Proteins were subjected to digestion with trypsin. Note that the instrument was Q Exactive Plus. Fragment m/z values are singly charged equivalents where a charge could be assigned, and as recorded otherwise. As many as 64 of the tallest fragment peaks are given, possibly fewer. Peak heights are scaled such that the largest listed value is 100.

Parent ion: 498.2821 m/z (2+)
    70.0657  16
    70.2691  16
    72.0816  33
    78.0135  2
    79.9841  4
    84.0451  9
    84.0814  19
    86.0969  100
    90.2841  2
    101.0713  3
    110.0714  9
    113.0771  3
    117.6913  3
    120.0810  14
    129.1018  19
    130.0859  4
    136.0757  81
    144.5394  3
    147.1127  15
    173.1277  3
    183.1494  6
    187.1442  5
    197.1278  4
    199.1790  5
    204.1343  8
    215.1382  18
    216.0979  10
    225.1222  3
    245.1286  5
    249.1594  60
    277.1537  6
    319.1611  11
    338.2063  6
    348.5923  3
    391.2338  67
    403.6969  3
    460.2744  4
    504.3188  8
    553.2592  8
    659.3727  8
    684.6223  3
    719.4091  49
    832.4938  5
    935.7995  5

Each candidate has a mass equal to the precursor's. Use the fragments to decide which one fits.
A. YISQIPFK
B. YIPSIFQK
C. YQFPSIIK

A fits best. In terms of matched b and y ions, the counts are 6 for A, 4 for B and 2 for C.

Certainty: 0.99
Ions assigned:
70.0657  immonium P
84.0451  immonium Q-17
84.0814  immonium K-17
86.0969  immonium L/I
101.0713  immonium Q
120.0810  immonium F
129.1018  y(1)-18
130.0859  y(1)-17
136.0757  immonium Y
147.1127  y(1)
216.0979  internal SQ
245.1286  internal PF
249.1594  a(2)
277.1537  b(2)
391.2338  y(3)
504.3188  y(4)
719.4091  y(6)
832.4938  y(7)